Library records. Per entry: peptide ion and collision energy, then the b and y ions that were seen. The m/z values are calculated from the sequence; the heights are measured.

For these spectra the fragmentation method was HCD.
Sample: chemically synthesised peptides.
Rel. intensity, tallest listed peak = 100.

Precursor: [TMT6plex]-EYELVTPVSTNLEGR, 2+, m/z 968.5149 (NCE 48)
```
* (175.119 31.0) <y1>
* (232.140 48.0) <y2>
* (359.213 100.0) <b1>
* (361.183 7.0) <y3>
* (474.267 7.0) <y4>
* (522.276 42.0) <b2>
* (588.310 4.0) <y5>
* (651.319 99.0) <b3>
* (689.358 2.0) <y6>
* (764.403 43.0) <b4>
* (776.390 3.0) <y7>
* (863.471 13.0) <b5>
* (964.519 6.0) <b6>
* (972.511 5.0) <y9>
* (1073.559 2.0) <y10>
* (1172.627 1.0) <y11>
* (1285.711 1.0) <y12>
```

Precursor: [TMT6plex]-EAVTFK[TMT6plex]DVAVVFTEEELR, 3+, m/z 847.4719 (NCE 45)
```
* (175.119 78.0) <y1>
* (288.203 70.0) <y2>
* (359.213 74.0) <b1>
* (417.246 24.0) <y3>
* (430.250 77.0) <b2>
* (529.318 48.0) <b3>
* (546.288 25.0) <y4>
* (567.850 8.0) <b6++>
* (625.363 100.0) <b7++>
* (630.366 29.0) <b4>
* (674.897 35.0) <b8++>
* (710.416 65.0) <b9++>
* (759.950 26.0) <b10++>
* (776.378 10.0) <y6>
* (777.434 12.0) <b5>
* (809.484 13.0) <b11++>
* (882.491 2.0) <y13++>
* (883.019 2.0) <b12++>
* (923.447 15.0) <y7>
* (1006.549 2.0) <y15++>
* (1022.515 14.0) <y8>
* (1091.601 8.0) <y17++>
* (1121.584 12.0) <y9>
* (1192.621 22.0) <y10>
* (1249.719 5.0) <b7>
* (1291.689 27.0) <y11>
* (1406.716 7.0) <y12>
* (1419.825 2.0) <b9>
```

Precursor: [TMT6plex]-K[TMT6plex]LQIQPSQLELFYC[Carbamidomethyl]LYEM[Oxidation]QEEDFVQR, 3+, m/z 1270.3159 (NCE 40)
```
* (175.119 16.0) <y1>
* (294.218 3.0) <b1++>
* (303.178 10.0) <y2>
* (350.760 4.0) <b2++>
* (402.246 7.0) <y3>
* (414.789 44.0) <b3++>
* (471.331 26.0) <b4++>
* (535.360 100.0) <b5++>
* (549.314 50.0) <y4>
* (583.887 6.0) <b6++>
* (587.428 26.0) <b1>
* (627.403 29.0) <b7++>
* (664.341 14.0) <y5>
* (691.432 60.0) <b8++>
* (700.512 16.0) <b2>
* (747.974 33.0) <b9++>
* (793.384 12.0) <y6>
* (812.495 71.0) <b10++>
* (828.571 51.0) <b3>
* (869.037 19.0) <b11++>
* (922.427 9.0) <y7>
* (941.655 37.0) <b4>
* (1050.485 9.0) <y8>
* (1069.713 77.0) <b5>
* (1197.521 2.0) <y9>
* (1253.798 6.0) <b7>
* (1326.563 2.0) <y10>
* (1381.857 6.0) <b8>
* (1489.626 2.0) <y11>
* (1494.941 2.0) <b9>
* (1623.983 3.0) <b10>
* (1737.068 1.0) <b11>
```

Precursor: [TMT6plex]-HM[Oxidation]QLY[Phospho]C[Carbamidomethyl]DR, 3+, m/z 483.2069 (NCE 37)
```
* (175.119 39.0) <y1>
* (184.118 22.0) <b1++>
* (257.636 20.0) <b2++>
* (290.146 12.0) <y2>
* (321.665 24.0) <b3++>
* (347.107 2.0) <y4++>
* (367.229 100.0) <b1>
* (378.207 3.0) <b4++>
* (403.649 7.0) <y5++>
* (450.177 40.0) <y3>
* (499.722 2.0) <b5++>
* (514.265 20.0) <b2>
* (642.323 8.0) <b3>
* (693.206 78.0) <y4>
* (755.407 2.0) <b4>
* (806.290 38.0) <y5>
* (934.349 1.0) <y6>
```

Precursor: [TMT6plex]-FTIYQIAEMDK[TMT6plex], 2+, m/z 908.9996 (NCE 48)
```
* (376.276 54.0) <y1>
* (377.239 92.0) <b1>
* (478.286 100.0) <b2>
* (491.303 8.0) <y2>
* (591.370 40.0) <b3>
* (622.343 7.0) <y3>
* (751.386 3.0) <y4>
* (754.434 18.0) <b4>
* (822.423 5.0) <y5>
* (882.492 12.0) <b5>
* (935.507 1.0) <y6>
* (995.576 2.0) <b6>
```

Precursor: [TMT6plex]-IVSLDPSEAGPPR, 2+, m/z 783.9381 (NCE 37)
```
* (175.119 3.0) <y1>
* (272.172 1.0) <y2>
* (343.254 33.0) <b1>
* (369.224 5.0) <y3>
* (426.246 4.0) <y4>
* (442.323 15.0) <b2>
* (497.283 20.0) <y5>
* (529.355 12.0) <b3>
* (626.326 1.0) <y6>
* (642.439 5.0) <b4>
* (757.466 43.0) <b5>
* (810.410 100.0) <y8>
* (925.437 2.0) <y9>
* (941.551 1.0) <b7>
* (1038.521 1.0) <y10>
* (1070.593 2.0) <b8>
* (1125.553 5.0) <y11>
* (1141.630 1.0) <b9>
* (1198.652 3.0) <b10>
* (1224.622 7.0) <y12>
```

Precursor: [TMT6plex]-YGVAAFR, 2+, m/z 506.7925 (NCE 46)
```
* (175.119 96.0) <y1>
* (322.187 10.0) <y2>
* (393.234 28.0) <b1>
* (450.255 68.0) <b2>
* (464.262 9.0) <y4>
* (549.323 100.0) <b3>
* (563.330 4.0) <y5>
* (620.352 98.0) <y6>
* (691.398 16.0) <b5>
```

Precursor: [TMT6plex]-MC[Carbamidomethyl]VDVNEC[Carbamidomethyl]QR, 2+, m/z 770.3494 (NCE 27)
```
* (175.119 19.0) <y1>
* (303.178 5.0) <y2>
* (361.211 31.0) <b1>
* (463.208 27.0) <y3>
* (521.241 17.0) <b2>
* (620.310 15.0) <b3>
* (706.294 10.0) <y5>
* (735.337 100.0) <b4>
* (805.362 92.0) <y6>
* (834.405 26.0) <b5>
* (920.389 20.0) <y7>
* (948.448 15.0) <b6>
* (1019.457 12.0) <y8>
* (1077.491 35.0) <b7>
* (1179.488 39.0) <y9>
* (1237.521 11.0) <b8>
* (1365.580 11.0) <b9>
```

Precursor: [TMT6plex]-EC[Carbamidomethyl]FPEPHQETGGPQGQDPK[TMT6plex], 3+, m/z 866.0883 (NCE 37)
```
* (359.213 5.0) <b1>
* (376.276 6.0) <y1>
* (473.328 100.0) <y2>
* (499.777 2.0) <y7++>
* (519.243 12.0) <b2>
* (563.763 11.0) <b7++>
* (588.355 5.0) <y3>
* (627.792 9.0) <b8++>
* (666.312 25.0) <b3>
* (692.314 7.0) <b9++>
* (716.414 2.0) <y4>
* (742.838 1.0) <b10++>
* (763.365 4.0) <b4>
* (771.348 2.0) <b11++>
* (773.435 7.0) <y5>
* (799.859 3.0) <b12++>
* (848.385 1.0) <b13++>
* (852.929 2.0) <y14++>
* (892.407 47.0) <b5>
* (912.415 1.0) <b14++>
* (989.460 4.0) <b6>
* (998.547 4.0) <y7>
* (1055.568 3.0) <y8>
* (1062.468 1.0) <b17++>
* (1112.590 4.0) <y9>
* (1126.519 5.0) <b7>
* (1213.637 3.0) <y10>
* (1342.680 2.0) <y11>
```

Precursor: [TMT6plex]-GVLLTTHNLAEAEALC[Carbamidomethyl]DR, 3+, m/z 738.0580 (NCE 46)
```
* (175.119 46.0) <y1>
* (287.192 22.0) <b1>
* (290.146 7.0) <y2>
* (386.260 73.0) <b2>
* (450.177 6.0) <y3>
* (476.295 5.0) <b7++>
* (499.344 100.0) <b3>
* (533.316 11.0) <b8++>
* (563.261 4.0) <y4>
* (589.858 2.0) <b9++>
* (612.428 52.0) <b4>
* (634.298 15.0) <y5>
* (713.476 27.0) <b5>
* (763.340 4.0) <y6>
* (814.524 17.0) <b6>
* (834.377 10.0) <y7>
* (963.420 5.0) <y8>
* (1034.457 7.0) <y9>
* (1147.541 3.0) <y10>
* (1261.584 2.0) <y11>
```

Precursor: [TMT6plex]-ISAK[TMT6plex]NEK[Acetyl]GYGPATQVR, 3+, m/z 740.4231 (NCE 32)
```
* (175.119 69.0) <y1>
* (274.187 8.0) <y2>
* (336.195 4.0) <y6++>
* (343.254 53.0) <b1>
* (402.246 6.0) <y3>
* (429.794 20.0) <b4++>
* (430.286 22.0) <b2>
* (486.816 25.0) <b5++>
* (501.323 7.0) <b3>
* (503.294 10.0) <y4>
* (551.337 83.0) <b6++>
* (574.331 4.0) <y5>
* (636.390 100.0) <b7++>
* (664.901 62.0) <b8++>
* (671.383 27.0) <y6>
* (728.405 58.0) <y7>
* (746.432 87.0) <b9++>
* (774.943 92.0) <b10++>
* (823.469 6.0) <b11++>
* (858.988 27.0) <b12++>
* (859.973 20.0) <y13++>
* (891.468 16.0) <y8>
* (895.492 18.0) <y14++>
* (909.512 15.0) <b13++>
* (939.008 77.0) <y15++>
* (948.490 49.0) <y9>
* (972.624 2.0) <b5>
* (973.541 21.0) <b14++>
* (1023.075 30.0) <b15++>
* (1118.595 29.0) <y10>
* (1247.638 7.0) <y11>
* (1361.681 5.0) <y12>
```

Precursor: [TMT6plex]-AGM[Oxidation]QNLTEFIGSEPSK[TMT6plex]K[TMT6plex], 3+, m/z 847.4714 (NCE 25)
```
* (376.276 11.1) <y1>
* (459.313 100.0) <y4++>
* (567.350 22.2) <y6++>
* (595.861 33.3) <y7++>
* (652.403 11.1) <y8++>
* (725.937 11.1) <y9++>
* (860.450 11.1) <b6>
* (917.618 66.7) <y4>
* (1083.069 11.1) <b16++>
* (1090.540 22.2) <b8>
* (1120.604 11.1) <y16++>
* (1190.714 33.3) <y7>
* (1237.608 22.2) <b9>
* (1623.789 22.2) <b13>
```